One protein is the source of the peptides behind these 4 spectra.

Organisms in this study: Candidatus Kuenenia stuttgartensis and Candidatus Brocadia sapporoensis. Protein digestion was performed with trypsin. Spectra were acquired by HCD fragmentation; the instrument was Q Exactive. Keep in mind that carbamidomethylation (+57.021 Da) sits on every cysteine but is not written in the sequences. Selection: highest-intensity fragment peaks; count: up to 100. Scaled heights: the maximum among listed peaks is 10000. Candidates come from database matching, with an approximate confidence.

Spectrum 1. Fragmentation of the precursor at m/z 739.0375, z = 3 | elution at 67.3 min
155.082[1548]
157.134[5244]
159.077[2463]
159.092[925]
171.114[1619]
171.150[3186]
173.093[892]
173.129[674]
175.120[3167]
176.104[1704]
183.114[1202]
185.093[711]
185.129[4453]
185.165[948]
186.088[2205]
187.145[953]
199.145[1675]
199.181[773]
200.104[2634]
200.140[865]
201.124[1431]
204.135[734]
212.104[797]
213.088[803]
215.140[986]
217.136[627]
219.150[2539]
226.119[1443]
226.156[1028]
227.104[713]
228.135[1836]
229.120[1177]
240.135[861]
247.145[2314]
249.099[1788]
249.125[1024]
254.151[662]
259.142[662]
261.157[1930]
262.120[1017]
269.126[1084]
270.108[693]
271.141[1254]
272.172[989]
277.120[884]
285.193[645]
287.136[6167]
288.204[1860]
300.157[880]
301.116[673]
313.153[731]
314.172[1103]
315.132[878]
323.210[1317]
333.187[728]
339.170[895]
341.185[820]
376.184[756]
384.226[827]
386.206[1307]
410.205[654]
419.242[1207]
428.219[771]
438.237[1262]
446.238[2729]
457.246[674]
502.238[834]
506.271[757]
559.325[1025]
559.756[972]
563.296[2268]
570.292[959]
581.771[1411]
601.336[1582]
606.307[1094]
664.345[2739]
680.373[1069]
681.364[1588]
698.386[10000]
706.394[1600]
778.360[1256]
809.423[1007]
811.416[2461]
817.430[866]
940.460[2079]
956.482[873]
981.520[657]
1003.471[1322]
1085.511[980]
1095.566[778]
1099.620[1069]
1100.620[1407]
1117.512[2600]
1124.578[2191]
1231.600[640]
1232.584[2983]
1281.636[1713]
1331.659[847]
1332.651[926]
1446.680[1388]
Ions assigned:
mz,ion
261.157,y2+ +NK
376.184,y3+ +D
601.336,y5+ +PK
698.386,y6+ +P
956.482,y8+ +EE
1085.511,y9+ +E
1232.584,y10+ +F
1331.659,y11+ +V
1446.680,y12+ +D
159.077,b2+ +TG
287.136,b3+ +Q
386.206,b4+ +V
457.246,b5+ +A
680.373,y6-H2O+
681.364,y6-NH3+
341.185,y6-NH3++
809.423,y7-H2O+
269.126,b3-H2O+
270.108,b3-NH3+
259.142,a3+
200.104,internal-AGA
228.135,internal-VAG
271.141,internal-AGAA
300.157,internal-ALD
323.210,internal-PPK
438.237,internal-PPKD
1332.651,y11+ isotope
What it could be:
- TGQVAGAALDVFEEEPPKDNK [0.99]

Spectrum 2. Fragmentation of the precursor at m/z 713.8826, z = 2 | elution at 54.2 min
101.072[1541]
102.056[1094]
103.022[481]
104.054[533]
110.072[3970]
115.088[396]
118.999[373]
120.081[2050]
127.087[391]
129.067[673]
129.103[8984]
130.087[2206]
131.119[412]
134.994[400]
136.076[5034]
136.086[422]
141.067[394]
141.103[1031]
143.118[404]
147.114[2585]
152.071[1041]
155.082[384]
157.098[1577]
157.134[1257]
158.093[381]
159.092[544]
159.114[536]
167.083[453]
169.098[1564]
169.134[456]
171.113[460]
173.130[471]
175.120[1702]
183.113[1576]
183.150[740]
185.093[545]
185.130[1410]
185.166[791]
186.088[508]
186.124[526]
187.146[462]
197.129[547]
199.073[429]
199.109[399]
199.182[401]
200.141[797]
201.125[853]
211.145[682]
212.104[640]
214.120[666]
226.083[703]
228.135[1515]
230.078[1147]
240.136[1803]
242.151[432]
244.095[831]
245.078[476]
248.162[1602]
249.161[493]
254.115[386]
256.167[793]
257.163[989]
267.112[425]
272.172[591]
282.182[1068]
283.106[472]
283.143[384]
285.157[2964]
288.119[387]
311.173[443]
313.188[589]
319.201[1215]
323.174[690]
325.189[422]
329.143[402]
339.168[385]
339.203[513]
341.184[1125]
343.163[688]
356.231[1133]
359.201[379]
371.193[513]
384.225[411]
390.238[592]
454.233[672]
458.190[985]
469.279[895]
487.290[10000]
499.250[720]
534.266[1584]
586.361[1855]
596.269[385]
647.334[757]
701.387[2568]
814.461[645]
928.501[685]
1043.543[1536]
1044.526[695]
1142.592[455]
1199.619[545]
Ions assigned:
mz,ion
147.114,y1+ +K
248.162,y2+ +T
319.201,y3+ +A
390.238,y4+ +A
487.290,y5+ +P
586.361,y6+ +V
701.387,y7+ +D
814.461,y8+ +I
928.501,y9+ +N
1043.543,y10+ +D
1142.592,y11+ +V
1199.619,y12+ +G
129.067,b2+ +AG
228.135,b3+ +V
285.157,b4+ +G
384.225,b5+ +V
499.250,b6+ +D
129.103,y1-H2O+
130.087,y1-NH3+
469.279,y5-H2O+
596.269,b7-NH3+
101.072,a2+
200.141,a3+
257.163,a4+
356.231,a5+
214.120,internal-GVG
240.136,internal-PAA
256.167,internal-VGV
313.188,internal-GVGV
339.203,internal-VPAA
341.184,internal-PAAT
343.163,internal-DNI
371.193,internal-VGVD
458.190,internal-DNID
What it could be:
- AGVGVDNIDVPAATK [0.99]

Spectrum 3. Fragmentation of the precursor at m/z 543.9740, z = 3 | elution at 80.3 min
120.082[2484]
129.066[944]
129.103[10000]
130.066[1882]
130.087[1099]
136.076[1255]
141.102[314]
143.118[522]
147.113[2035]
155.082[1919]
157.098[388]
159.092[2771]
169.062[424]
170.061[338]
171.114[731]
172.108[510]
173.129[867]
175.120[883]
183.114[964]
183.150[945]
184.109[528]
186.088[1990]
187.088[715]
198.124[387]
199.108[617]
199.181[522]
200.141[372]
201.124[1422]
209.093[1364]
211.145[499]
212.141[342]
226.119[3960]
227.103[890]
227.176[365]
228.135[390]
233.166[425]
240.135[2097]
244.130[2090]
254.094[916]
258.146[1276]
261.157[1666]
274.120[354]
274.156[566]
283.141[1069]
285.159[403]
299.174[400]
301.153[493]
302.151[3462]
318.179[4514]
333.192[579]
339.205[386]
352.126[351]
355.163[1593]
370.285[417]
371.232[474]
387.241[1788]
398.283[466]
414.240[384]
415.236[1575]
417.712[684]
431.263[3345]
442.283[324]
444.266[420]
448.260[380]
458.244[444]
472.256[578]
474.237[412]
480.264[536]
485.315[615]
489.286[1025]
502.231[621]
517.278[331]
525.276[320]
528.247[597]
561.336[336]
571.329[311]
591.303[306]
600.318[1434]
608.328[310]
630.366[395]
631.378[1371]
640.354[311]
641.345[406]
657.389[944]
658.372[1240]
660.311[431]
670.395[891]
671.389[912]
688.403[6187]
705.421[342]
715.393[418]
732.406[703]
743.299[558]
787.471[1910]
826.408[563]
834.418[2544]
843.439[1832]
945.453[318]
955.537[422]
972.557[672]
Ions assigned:
mz,ion
147.113,y1+ +K
261.157,y2+ +N
318.179,y3+ +G
431.263,y4+ +L
631.378,y6+ +SL
688.403,y7+ +G
787.471,y8+ +V
972.557,y10+ +GQ
244.130,b2+ +DK
843.439,b8+
129.103,y1-H2O+
130.087,y1-NH3+
301.153,y3-NH3+
414.240,y4-NH3+
670.395,y7-H2O+
226.119,b2-H2O+
227.103,b2-NH3+
528.247,b5-NH3+
640.354,b6-H2O+
826.408,b8-NH3+
240.135,internal-GSL-H2O
258.146,internal-GSL
285.159,internal-GQV
299.174,internal-IGQ
302.151,internal-PGF
371.232,internal-GSLL
415.236,internal-PGFI
472.256,internal-PGFIG
600.318,internal-PGFIGQ
120.082,immonium F
What it could be:
- DKPGFIGQVGSLLGNK [0.99]

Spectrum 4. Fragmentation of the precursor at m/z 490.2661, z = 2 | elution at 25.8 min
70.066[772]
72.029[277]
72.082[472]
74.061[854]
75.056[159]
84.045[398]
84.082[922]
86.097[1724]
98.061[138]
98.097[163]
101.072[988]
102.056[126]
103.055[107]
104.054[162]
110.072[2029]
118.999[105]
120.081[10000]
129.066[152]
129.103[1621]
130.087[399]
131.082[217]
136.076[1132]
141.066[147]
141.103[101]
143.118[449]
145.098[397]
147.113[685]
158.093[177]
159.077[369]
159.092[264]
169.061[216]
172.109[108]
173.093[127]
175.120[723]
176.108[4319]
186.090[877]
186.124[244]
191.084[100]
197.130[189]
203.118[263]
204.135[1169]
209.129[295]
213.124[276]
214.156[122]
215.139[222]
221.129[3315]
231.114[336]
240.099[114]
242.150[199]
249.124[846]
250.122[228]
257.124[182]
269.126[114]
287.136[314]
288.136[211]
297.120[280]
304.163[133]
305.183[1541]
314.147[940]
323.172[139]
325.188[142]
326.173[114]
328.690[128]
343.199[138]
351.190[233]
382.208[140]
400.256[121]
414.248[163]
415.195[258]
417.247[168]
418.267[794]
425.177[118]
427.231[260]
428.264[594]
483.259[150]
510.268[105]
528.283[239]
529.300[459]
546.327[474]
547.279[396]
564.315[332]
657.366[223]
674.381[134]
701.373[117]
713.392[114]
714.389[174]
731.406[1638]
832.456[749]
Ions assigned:
mz,ion
147.113,y1+ +K
204.135,y2+ +G
305.183,y3+ +T
418.267,y4+ +L
546.327,y5+ +Q
674.381,y6+ +Q
731.406,y7+ +G
832.456,y8+ +T
249.124,b2+ +FT
129.103,y1-H2O+
130.087,y1-NH3+
186.124,y2-H2O+
400.256,y4-H2O+
529.300,y5-NH3+
328.690,y6-H2O++
713.392,y7-H2O+
231.114,b2-H2O+
288.136,b3-H2O+
221.129,a2+
131.082,internal-TG-CO
141.066,internal-TG-H2O
158.093,internal-GQ-CO
159.077,internal-TG
186.090,internal-GQ
197.130,internal-LT-H2O
214.156,internal-QL-CO
215.139,internal-LT
242.150,internal-QL
257.124,internal-QQ
269.126,internal-TGQ-H2O
287.136,internal-TGQ
314.147,internal-GQQ
325.188,internal-QLT-H2O
343.199,internal-QLT
415.195,internal-TGQQ
427.231,internal-GQQL
74.061,immonium T
84.045,immonium Q-NH3
84.082,immonium K-NH3
86.097,immonium L/I
101.072,immonium Q
120.081,immonium F
What it could be:
- FTGQQLTGK [0.99]

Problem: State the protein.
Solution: D-3-phosphoglycerate dehydrogenase (serA, Q1PZY1, Kuenenia stuttgartiensis).

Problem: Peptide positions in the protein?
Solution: AGVGVDNIDVPAATK (79-93), FTGQQLTGK (141-149), TGQVAGAALDVFEEEPPKDNK (255-275), DKPGFIGQVGSLLGNK (470-485).

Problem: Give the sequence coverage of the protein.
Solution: Covered residues: 61/535 (11%).